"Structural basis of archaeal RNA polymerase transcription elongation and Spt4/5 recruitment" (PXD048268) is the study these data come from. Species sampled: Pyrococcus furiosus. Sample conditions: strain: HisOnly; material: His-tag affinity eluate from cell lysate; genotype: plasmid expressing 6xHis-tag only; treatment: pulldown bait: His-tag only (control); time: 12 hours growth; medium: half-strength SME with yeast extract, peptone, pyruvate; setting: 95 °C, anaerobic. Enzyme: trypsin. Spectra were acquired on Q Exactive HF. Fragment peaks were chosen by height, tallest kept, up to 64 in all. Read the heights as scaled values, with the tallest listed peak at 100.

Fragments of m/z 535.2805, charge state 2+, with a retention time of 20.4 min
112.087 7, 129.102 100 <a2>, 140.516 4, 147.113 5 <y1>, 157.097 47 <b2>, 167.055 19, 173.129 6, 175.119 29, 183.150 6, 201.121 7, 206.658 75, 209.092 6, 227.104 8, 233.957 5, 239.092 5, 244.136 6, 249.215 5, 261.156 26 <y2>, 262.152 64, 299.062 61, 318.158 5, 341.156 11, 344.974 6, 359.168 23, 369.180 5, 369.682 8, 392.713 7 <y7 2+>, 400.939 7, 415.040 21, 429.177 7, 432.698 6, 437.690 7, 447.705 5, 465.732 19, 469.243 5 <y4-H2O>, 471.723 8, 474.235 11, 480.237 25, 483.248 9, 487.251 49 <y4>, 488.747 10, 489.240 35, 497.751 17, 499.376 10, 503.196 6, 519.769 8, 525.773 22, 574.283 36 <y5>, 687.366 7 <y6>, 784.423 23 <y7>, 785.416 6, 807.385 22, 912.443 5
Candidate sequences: {"GVEPLSPENK": "99%"}
Chemical formula: C46H76N12O17
Theoretical neutral mass: 1068.5451 Da
Precursor error: +1.2 ppm
Share of listed intensity explained: 33%
Observed mass: 1068.546 Da
Stretches of unproven order: G1-V2, P7-E8